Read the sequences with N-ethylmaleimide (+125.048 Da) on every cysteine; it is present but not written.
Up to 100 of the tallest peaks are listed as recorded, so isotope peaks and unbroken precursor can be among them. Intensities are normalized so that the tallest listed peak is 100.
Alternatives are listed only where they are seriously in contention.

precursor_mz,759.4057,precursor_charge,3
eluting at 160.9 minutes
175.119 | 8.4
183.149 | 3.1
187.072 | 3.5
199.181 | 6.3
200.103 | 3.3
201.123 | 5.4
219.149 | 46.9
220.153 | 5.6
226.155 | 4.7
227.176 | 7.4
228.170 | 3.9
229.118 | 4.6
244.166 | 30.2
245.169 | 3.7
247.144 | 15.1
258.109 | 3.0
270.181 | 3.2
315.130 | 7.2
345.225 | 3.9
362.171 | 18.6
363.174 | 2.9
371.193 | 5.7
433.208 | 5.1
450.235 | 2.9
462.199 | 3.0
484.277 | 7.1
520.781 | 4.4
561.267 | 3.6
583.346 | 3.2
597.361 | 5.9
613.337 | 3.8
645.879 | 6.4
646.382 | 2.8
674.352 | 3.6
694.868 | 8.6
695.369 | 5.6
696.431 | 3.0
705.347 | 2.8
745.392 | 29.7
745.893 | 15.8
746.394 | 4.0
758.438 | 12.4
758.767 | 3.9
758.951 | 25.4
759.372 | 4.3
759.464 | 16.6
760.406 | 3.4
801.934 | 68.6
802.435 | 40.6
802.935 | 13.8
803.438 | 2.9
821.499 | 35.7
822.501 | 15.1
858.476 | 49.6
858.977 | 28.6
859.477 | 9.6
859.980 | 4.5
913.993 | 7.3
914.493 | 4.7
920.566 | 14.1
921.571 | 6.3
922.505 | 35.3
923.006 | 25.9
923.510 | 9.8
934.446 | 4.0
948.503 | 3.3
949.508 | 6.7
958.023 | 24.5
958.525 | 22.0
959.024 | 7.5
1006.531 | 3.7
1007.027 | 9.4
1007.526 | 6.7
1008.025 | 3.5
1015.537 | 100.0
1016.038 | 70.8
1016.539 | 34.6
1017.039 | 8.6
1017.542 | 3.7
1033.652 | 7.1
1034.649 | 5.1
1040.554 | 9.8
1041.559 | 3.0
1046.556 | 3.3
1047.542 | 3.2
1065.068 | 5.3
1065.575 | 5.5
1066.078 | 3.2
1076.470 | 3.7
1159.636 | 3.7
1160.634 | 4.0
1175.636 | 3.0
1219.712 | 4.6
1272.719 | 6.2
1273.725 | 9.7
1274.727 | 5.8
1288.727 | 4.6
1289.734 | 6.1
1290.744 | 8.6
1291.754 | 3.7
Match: FVDAQILTYQQERLPEAVR 99%
Monoisotopic mass: 2275.1961 Da | Mass error: -0.4 ppm | Share of listed intensity explained: 69% | Bonds covered: 11 of 18 | Protein: Not1, isoform H (Not1, A0A0B4LEZ3) | Neutral mass: 2275.195 Da
Explained peaks: 175.119 = y1 | 345.225 = y3 | 613.337 = y10++ | 694.868 = y11++ | 745.392 = y12++ | 801.934 = y13++ | 858.476 = y14++ | 922.505 = y15++ | 958.023 = y16++ | 1015.537 = y17++ | 1065.068 = y18++ | 247.144 = b2 | 362.171 = b3 | 433.208 = b4 | 561.267 = b5 | 674.352 = b6 | 913.993 = y15-NH3++ | 949.508 = y16-NH3++ | 1006.531 = y17-H2O++ | 1007.027 = y17-NH3++ | 219.149 = a2 | 187.072 = internal DA | 200.103 = internal AQ | 258.109 = internal QE | 315.130 = internal DAQ | 220.153 = a2 isotope | 363.174 = b3 isotope | 695.369 = y11++ isotope | 745.893 = y12++ isotope | 746.394 = y12++ 2nd isotope | 802.435 = y13++ isotope | 802.935 = y13++ 2nd isotope | 803.438 = y13++ 3rd isotope | 858.977 = y14++ isotope | 859.477 = y14++ 2nd isotope | 859.980 = y14++ 3rd isotope | 914.493 = y15-NH3++ isotope | 923.006 = y15++ isotope | 923.510 = y15++ 2nd isotope | 958.525 = y16++ isotope | 959.024 = y16++ 2nd isotope | 1007.526 = y17-NH3++ isotope | 1008.025 = y17-NH3++ 2nd isotope | 1016.038 = y17++ isotope | 1016.539 = y17++ 2nd isotope | 1017.039 = y17++ 3rd isotope | 1065.575 = y18++ isotope | 1066.078 = y18++ 2nd isotope
Further peaks fit a co-eluting peptide: LLAGEIVPVHVTLR/2 at m/z 758.97, with 227.176 = b2 | 484.277 = b5 | 597.361 = b6 | 696.431 = b7 | 821.499 = y7 | 920.566 = y8 | 1033.652 = y9 | 1219.712 = y11

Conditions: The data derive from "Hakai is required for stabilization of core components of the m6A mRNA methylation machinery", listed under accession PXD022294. The sample derives from Drosophila melanogaster. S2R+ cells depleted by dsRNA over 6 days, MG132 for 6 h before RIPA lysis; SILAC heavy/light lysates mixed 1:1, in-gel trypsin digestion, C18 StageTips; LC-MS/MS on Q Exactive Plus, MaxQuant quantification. The enzyme used for digestion was trypsin. Spectra were recorded on Q Exactive Plus using HCD fragmentation.